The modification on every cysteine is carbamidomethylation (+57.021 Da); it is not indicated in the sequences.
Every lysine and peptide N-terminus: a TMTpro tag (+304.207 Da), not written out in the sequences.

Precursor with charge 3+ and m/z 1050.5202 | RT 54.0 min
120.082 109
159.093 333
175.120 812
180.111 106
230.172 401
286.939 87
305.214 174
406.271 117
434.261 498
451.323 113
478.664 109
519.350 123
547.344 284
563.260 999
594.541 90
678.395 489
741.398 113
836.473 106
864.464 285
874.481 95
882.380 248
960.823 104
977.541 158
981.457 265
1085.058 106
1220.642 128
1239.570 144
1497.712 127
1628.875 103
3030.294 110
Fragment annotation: [(175.120, "y(1) +R"), (563.260, "y(4) +WSD"), (882.380, "y(7) +GFD"), (981.457, "y(8) +V"), (434.261, "b(1) +E"), (547.344, "b(2) +L"), (864.464, "b(4) +MW"), (977.541, "b(5) +L"), (1220.642, "b(7) +NE"), (1085.058, "b(12)^2"), (519.350, "a(2)"), (836.473, "a(4)"), (120.082, "imm(F)"), (159.093, "imm(W)"), (305.214, "intact tag")]
Suggested sequence: ELMWLNEKEEEEVGFDWSDR
Estimated confidence: high
Elemental formula: C128[13C]14H211N29[15N]4O45S
Mass error: +2.5 ppm
Explained intensity: 67%
Backbone bonds with an ion: 9 of 19
Protein match: Plectin (Plec, Q9QXS1)
Species: Mus musculus
Measured neutral mass: 3148.539 Da
Order taken from the database: M3-W4, N6-E7, K8-E12, G14-D16, W17-D19

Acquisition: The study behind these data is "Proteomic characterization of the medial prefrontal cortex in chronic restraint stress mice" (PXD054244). The analysed material came from Mus musculus. Recorded for this sample: material: medial prefrontal cortex. Proteolysis was carried out with trypsin. The spectra were recorded on Orbitrap Fusion Lumos.